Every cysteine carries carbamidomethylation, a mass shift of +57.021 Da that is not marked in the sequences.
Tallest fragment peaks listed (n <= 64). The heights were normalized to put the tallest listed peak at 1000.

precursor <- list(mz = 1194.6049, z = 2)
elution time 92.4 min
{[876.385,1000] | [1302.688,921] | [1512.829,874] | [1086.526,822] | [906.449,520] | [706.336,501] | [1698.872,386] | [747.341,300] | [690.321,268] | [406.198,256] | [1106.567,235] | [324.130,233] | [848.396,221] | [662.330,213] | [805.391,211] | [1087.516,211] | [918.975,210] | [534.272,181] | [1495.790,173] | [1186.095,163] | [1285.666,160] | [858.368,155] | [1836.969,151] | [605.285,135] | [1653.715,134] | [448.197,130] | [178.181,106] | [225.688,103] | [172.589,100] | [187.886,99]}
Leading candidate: EIYFHGEPIPVTVTVTNNTEK
Chance of being right: 99%
Modified residues: none | Elemental formula: C108H166N26O35 | Monoisotopic mass: 2387.2009 Da | Explained intensity: 86% | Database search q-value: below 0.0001 | Measured neutral mass: 2387.195 Da | Residues the ladder does not order: E1-Y3, F4-H5, P8-I9, P10-V11, T12-V13, N17-K21
Fragment assignments: 605.285 = y5+, 706.336 = y6+, 805.391 = y7+, 906.449 = y8+, 1106.567 = y10+, 1302.688 = y12+, 1512.829 = y14+, 1698.872 = y16+, 406.198 = b3+, 690.321 = b5+, 747.341 = b6+, 876.385 = b7+, 1086.526 = b9+, 1285.666 = y12-NH3+, 1495.790 = y14-NH3+, 858.368 = b7-H2O+, 662.330 = a5+, 848.396 = a7+, 1186.095 = p-NH3++, 324.130 = int. HGE, 448.197 = int. YFH

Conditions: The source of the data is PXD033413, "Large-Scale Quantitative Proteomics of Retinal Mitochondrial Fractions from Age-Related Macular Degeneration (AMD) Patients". The sample was obtained from Homo sapiens. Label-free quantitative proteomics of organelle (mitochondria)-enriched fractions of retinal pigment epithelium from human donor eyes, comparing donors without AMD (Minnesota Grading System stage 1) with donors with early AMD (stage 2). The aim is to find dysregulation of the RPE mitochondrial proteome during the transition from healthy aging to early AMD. Conditions of this sample: material: retinal pigment epithelium, organelle-enriched fraction; clinical group: early AMD (Minnesota Grading System stage 2). Proteins were cut into peptides with trypsin. Instrument: Orbitrap Fusion Lumos.